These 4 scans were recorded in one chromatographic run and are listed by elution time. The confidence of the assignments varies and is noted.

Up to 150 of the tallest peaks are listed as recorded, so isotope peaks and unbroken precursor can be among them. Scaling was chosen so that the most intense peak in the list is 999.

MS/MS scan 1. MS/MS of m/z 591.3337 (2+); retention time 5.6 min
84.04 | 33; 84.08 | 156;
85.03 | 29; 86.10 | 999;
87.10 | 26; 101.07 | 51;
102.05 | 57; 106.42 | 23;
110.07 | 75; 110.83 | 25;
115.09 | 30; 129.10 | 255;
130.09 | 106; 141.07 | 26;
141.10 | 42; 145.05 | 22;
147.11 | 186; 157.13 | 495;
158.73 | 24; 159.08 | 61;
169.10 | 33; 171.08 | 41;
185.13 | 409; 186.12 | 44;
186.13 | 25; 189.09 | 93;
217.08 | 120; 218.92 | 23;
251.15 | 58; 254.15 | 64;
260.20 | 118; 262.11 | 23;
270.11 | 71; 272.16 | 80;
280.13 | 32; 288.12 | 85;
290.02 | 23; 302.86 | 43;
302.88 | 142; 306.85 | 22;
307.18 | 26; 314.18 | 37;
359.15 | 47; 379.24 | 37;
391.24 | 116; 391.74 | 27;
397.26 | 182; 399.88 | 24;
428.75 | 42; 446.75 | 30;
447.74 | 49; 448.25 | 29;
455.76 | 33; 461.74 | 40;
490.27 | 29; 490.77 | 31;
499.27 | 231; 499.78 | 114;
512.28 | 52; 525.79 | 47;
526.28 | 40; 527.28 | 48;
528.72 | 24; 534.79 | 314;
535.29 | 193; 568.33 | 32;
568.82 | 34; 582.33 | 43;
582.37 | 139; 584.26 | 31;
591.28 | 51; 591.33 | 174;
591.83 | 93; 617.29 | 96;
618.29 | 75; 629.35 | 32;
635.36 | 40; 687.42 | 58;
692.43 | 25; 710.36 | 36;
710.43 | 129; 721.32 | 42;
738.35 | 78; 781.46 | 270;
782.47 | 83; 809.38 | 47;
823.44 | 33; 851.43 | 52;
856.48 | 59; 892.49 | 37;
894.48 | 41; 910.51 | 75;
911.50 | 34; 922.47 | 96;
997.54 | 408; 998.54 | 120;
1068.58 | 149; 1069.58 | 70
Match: IASEAQK(+57.02)HLK
Confidence: leaning
Lower-ranked matches: nothing close
What each peak is: 84.04 -> imm(E-H2O), 84.08 -> imm(K-NH3), 86.10 -> imm(L/I), 87.10 -> imm(L/I) iso1, 101.07 -> imm(Q), 102.05 -> imm(E), 110.07 -> imm(H), 129.10 -> y1-H2O, 130.09 -> y1-NH3, 141.07 -> int(AS-H2O), 147.11 -> y1, 157.13 -> a2, 159.08 -> int(AS), 185.13 -> b2, 186.13 -> b2 iso1, 189.09 -> int(SE-CO), 217.08 -> int(SE), 251.15 -> int(HL), 254.15 -> b3-H2O, 260.20 -> y2, 270.11 -> int(ASE-H2O), 272.16 -> b3, 288.12 -> int(ASE), 314.18 -> int(QK(+57.02)), 359.15 -> int(ASEA), 379.24 -> y3-H2O, 391.24 -> y6^2, 391.74 -> y6^2 iso1, 397.26 -> y3, 446.75 -> y7-H2O^2, 455.76 -> y7^2, 461.74 -> b8^2, 490.27 -> y8-H2O^2, 490.77 -> y8-H2O^2 iso1, 499.27 -> y8^2, 499.78 -> y8^2 iso1, 525.79 -> y9-H2O^2, 526.28 -> y9-H2O^2 iso1, 534.79 -> y9^2, 535.29 -> y9^2 iso1, 582.33 -> precursor-H2O^2, 582.37 -> y4, 591.33 -> precursor^2, 591.83 -> precursor^2 iso1, 710.43 -> y5, 781.46 -> y6, 782.47 -> y6 iso1, 892.49 -> y7-H2O, 894.48 -> a8, 910.51 -> y7, 911.50 -> y7 iso1, 922.47 -> b8, 997.54 -> y8, 998.54 -> y8 iso1, 1068.58 -> y9, 1069.58 -> y9 iso1

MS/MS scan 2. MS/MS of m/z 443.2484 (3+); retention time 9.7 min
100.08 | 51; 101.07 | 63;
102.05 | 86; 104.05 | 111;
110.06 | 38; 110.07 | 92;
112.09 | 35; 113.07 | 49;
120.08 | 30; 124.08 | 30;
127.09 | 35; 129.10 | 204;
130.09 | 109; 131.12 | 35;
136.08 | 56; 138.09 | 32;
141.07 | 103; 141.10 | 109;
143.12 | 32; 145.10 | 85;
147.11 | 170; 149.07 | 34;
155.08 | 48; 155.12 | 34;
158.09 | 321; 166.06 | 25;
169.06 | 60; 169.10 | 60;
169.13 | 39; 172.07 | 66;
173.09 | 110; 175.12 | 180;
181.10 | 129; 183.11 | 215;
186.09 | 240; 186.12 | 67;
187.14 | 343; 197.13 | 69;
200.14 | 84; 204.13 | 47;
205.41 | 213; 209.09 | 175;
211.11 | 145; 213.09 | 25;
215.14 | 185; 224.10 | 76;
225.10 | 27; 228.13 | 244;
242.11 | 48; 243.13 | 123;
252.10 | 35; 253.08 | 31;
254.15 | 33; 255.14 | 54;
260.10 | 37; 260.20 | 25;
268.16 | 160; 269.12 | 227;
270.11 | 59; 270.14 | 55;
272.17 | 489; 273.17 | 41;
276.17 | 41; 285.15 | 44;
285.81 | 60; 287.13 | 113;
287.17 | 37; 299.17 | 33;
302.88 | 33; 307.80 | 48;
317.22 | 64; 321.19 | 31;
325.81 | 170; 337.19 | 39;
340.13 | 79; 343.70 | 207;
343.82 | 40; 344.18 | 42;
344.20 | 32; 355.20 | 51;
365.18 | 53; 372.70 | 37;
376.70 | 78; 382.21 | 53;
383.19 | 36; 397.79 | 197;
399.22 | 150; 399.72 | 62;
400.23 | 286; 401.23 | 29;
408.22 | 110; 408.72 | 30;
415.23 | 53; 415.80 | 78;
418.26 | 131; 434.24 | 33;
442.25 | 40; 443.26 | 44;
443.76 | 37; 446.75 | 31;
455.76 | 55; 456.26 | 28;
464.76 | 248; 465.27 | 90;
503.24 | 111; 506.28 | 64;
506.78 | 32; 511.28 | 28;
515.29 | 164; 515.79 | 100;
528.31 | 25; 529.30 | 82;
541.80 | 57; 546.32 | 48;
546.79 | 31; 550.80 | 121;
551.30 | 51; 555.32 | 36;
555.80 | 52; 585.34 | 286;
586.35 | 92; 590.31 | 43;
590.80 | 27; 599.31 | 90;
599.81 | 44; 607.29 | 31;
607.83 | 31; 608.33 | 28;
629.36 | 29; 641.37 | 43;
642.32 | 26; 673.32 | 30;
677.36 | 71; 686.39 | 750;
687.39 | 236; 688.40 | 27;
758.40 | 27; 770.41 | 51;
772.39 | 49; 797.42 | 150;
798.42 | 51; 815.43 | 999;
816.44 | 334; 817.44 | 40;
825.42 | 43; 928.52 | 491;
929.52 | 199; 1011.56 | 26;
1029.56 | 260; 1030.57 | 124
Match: INATLETK(+57.02)QPR
Confidence: fairly confident
Lower-ranked matches: nothing close
Mods: carbamidomethylation on K8 | Matched intensity: 58% | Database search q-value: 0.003
What each peak is: 101.07 -> imm(Q), 102.05 -> imm(E), 112.09 -> imm(R-NH3), 145.10 -> int(AT-CO), 155.08 -> int(AT-H2O), 158.09 -> y1-NH3, 173.09 -> int(AT), 175.12 -> y1, 186.09 -> int(NA), 187.14 -> int(TL-CO), 197.13 -> int(TL-H2O), 200.14 -> a2, 211.11 -> b2-NH3, 215.14 -> int(TL), 228.13 -> b2, 243.13 -> int(LE), 255.14 -> y2-NH3, 269.12 -> int(NAT-H2O), 272.17 -> y2, 273.17 -> y2 iso1, 287.13 -> int(NAT), 287.17 -> int(TK(+57.02)), 299.17 -> b3, 343.70 -> y5^2, 344.18 -> int(TLE), 344.20 -> y5^2 iso1, 382.21 -> b4-H2O, 383.19 -> b4-NH3, 399.22 -> y6-H2O^2, 399.72 -> y6-H2O^2 iso1, 400.23 -> y3, 401.23 -> y3 iso1, 408.22 -> y6^2, 408.72 -> y6^2 iso1, 415.23 -> int(TK(+57.02)Q), 455.76 -> b8-H2O^2, 456.26 -> b8-H2O^2 iso1, 506.28 -> y8-H2O^2, 506.78 -> y8-H2O^2 iso1, 515.29 -> y8^2, 515.79 -> y8^2 iso1, 529.30 -> int(LETK(+57.02)), 541.80 -> y9-H2O^2, 550.80 -> y9^2, 551.30 -> y9^2 iso1, 585.34 -> y4, 586.35 -> y4 iso1, 599.31 -> y10-NH3^2, 599.81 -> y10-NH3^2 iso1, 607.83 -> y10^2, 608.33 -> y10^2 iso1, 686.39 -> y5, 687.39 -> y5 iso1, 688.40 -> y5 iso2, 797.42 -> y6-H2O, 798.42 -> y6-H2O iso1, 815.43 -> y6, 816.44 -> y6 iso1, 817.44 -> y6 iso2, 1011.56 -> y8-H2O, 1029.56 -> y8, 1030.57 -> y8 iso1

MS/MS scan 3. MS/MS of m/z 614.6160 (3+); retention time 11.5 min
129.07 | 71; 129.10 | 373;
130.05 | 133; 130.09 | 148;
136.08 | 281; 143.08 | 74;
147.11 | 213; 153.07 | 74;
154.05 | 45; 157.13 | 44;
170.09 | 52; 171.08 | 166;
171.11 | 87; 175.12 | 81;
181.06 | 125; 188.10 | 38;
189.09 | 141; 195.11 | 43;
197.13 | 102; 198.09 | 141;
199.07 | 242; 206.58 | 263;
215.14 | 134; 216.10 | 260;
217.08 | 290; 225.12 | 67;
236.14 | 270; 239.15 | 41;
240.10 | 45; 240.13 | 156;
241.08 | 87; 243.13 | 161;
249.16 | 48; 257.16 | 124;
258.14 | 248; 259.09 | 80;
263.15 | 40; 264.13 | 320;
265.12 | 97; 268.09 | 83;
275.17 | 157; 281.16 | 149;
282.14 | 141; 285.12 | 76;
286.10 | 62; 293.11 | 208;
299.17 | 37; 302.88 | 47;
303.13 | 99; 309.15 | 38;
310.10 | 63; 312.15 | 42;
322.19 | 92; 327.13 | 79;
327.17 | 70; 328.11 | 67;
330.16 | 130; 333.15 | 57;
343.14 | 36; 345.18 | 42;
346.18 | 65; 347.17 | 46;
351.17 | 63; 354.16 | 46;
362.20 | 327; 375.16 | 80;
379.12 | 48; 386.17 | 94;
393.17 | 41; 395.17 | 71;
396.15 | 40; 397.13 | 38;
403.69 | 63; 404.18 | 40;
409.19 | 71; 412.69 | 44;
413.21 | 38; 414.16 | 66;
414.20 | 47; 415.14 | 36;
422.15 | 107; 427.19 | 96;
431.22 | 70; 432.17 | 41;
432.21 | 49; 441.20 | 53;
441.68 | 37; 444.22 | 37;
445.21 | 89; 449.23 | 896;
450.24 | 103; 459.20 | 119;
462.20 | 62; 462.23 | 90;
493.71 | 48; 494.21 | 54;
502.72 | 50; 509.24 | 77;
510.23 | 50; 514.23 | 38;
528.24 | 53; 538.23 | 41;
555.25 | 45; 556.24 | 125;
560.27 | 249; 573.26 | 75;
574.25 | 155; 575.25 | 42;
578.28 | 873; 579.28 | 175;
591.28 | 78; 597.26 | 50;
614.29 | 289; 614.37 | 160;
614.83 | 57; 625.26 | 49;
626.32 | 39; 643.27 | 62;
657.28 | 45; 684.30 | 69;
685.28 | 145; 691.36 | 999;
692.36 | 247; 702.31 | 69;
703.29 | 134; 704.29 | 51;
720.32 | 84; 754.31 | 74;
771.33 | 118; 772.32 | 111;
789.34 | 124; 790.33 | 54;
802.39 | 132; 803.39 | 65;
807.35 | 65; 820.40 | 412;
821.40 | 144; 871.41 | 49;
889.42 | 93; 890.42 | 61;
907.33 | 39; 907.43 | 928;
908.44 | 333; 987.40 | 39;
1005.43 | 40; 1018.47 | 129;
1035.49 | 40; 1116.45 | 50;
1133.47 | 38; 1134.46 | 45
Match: (+42.01)-QKYEESQSELESSQK
Confidence: fairly confident
Lower-ranked matches: nothing close
Mods: acetylation on the N-terminus | Matched intensity: 68% | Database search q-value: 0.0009
What each peak is: 129.10 -> y1-H2O, 130.09 -> y1-NH3, 136.08 -> imm(Y), 143.08 -> a1, 147.11 -> y1, 171.08 -> b1, 188.10 -> int(SQ-CO), 189.09 -> int(ES-CO), 198.09 -> int(SQ-H2O), 199.07 -> int(ES-H2O), 215.14 -> int(EL-CO), 216.10 -> int(SQ), 217.08 -> int(ES), 225.12 -> y4^2, 241.08 -> int(EE-H2O), 243.13 -> int(EL), 257.16 -> y2-H2O, 258.14 -> y2-NH3, 259.09 -> int(EE), 265.12 -> int(YE-CO), 275.17 -> y2, 281.16 -> b2-H2O, 282.14 -> b2-NH3, 285.12 -> int(SQS-H2O), 293.11 -> int(YE), 299.17 -> b2, 303.13 -> int(SQS), 312.15 -> int(SEL-H2O), 330.16 -> int(SEL), 345.18 -> y3-NH3, 346.18 -> y6^2, 362.20 -> y3, 395.17 -> b6-H2O^2, 404.18 -> b6^2, 422.15 -> int(YEE), 431.22 -> y4-H2O, 432.17 -> int(ESQS), 432.21 -> y4-NH3, 444.22 -> b3-H2O, 445.21 -> b3-NH3, 449.23 -> y4, 450.24 -> y4 iso1, 459.20 -> b7-H2O^2, 462.23 -> b3, 502.72 -> b8-H2O^2, 509.24 -> y9-H2O^2, 560.27 -> y5-H2O, 573.26 -> b4-H2O, 574.25 -> b4-NH3, 575.25 -> b4-NH3 iso1, 578.28 -> y5, 579.28 -> y5 iso1, 591.28 -> b4, 691.36 -> y6, 692.36 -> y6 iso1, 702.31 -> b5-H2O, 703.29 -> b5-NH3, 704.29 -> b5-NH3 iso1, 720.32 -> b5, 789.34 -> b6-H2O, 802.39 -> y7-H2O, 803.39 -> y7-H2O iso1, 807.35 -> b6, 820.40 -> y7, 821.40 -> y7 iso1, 889.42 -> y8-H2O, 907.43 -> y8, 908.44 -> y8 iso1, 1018.47 -> y9-NH3, 1035.49 -> y9, 1133.47 -> b9-H2O, 1134.46 -> b9-NH3

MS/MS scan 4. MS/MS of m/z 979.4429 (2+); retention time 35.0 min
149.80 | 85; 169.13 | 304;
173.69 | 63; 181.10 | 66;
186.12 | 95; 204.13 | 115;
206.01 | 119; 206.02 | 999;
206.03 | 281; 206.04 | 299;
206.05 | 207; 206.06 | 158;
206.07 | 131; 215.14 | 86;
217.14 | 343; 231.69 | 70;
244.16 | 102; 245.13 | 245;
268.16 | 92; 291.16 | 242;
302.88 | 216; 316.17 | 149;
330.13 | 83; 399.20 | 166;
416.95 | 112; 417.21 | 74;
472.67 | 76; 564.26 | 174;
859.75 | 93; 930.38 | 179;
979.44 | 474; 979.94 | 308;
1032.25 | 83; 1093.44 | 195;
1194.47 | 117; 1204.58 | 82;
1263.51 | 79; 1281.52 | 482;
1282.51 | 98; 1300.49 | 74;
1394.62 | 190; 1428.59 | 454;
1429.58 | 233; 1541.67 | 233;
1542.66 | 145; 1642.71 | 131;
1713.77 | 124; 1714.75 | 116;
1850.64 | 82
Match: LMATLFSTYASADTGDSGK and a sodium ion in place of a proton (+21.982 Da), position not fixed by the fragments
Confidence: fairly confident
Lower-ranked matches: nothing close
From protein: Myosin-6 (Myh6, Q02566) | Protein positions: 617-635
What each peak is: 186.12 -> y2-H2O, 204.13 -> y2, 215.14 -> int(TL), 217.14 -> a2, 245.13 -> b2, 291.16 -> y3, 316.17 -> b3, 399.20 -> b4-H2O, 417.21 -> b4, 564.26 -> y6, 930.38 -> y10, 979.44 -> precursor^2, 979.94 -> precursor^2 iso1, 1093.44 -> y11, 1194.47 -> y12, 1263.51 -> y13-H2O, 1281.52 -> y13, 1394.62 -> b13, 1428.59 -> y14, 1429.58 -> y14 iso1, 1541.67 -> y15, 1642.71 -> y16, 1713.77 -> y17

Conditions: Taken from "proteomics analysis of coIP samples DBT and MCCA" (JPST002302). The specimen is from Mus musculus. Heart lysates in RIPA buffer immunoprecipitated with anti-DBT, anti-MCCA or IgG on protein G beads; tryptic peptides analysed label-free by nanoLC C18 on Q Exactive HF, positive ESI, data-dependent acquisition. Sample details: genotype: wild type; treatment: anti-DBT antibody pull-down. Enzyme used for proteolysis: trypsin. Precursor fragmentation: HCD.